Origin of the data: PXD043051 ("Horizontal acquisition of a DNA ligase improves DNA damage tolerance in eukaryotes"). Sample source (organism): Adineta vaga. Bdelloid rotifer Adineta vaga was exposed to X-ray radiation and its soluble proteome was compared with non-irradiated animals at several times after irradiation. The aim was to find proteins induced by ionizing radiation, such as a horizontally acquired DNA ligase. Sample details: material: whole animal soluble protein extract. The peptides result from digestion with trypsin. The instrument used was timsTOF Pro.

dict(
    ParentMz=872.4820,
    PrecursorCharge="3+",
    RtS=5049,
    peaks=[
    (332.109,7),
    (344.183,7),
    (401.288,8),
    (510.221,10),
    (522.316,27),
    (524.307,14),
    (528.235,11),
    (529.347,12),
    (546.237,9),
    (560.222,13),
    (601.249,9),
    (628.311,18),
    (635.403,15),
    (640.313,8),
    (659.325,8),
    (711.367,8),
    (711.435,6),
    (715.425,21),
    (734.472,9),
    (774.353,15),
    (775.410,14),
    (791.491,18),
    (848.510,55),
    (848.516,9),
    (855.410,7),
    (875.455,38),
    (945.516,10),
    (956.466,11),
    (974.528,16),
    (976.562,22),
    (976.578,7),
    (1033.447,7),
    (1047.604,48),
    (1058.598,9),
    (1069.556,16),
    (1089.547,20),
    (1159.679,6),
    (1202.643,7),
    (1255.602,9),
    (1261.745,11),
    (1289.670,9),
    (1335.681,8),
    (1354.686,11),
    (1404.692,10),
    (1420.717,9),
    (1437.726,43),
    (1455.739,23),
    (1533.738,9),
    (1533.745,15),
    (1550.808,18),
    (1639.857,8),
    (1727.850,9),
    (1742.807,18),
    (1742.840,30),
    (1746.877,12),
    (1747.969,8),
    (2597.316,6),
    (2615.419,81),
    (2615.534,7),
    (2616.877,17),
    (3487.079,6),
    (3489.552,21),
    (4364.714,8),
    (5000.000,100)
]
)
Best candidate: NDEELNKLLEGVTIAQGGVLPHIR, 99%
Precursor mass error: +6.2 ppm
Neutral mass: 2614.424 Da
Order taken from the database: N1-L5, N6-L8, E10-G11, P21-R24
What each peak is:
ion	m/z
y4	522.316
y10(2+)	524.307
b5	601.249
b11(2+)	628.311
y5	635.403
y6	734.472
y7	791.491
y8	848.510
b16-H2O(2+)	875.455
b8	956.466
y9	976.562
y10	1047.604
b9	1069.556
b11	1255.602
y12	1261.745
b12	1354.686
b13-H2O	1437.726
b13	1455.739
b14-H2O	1550.808
b15	1639.857
precursor	2615.419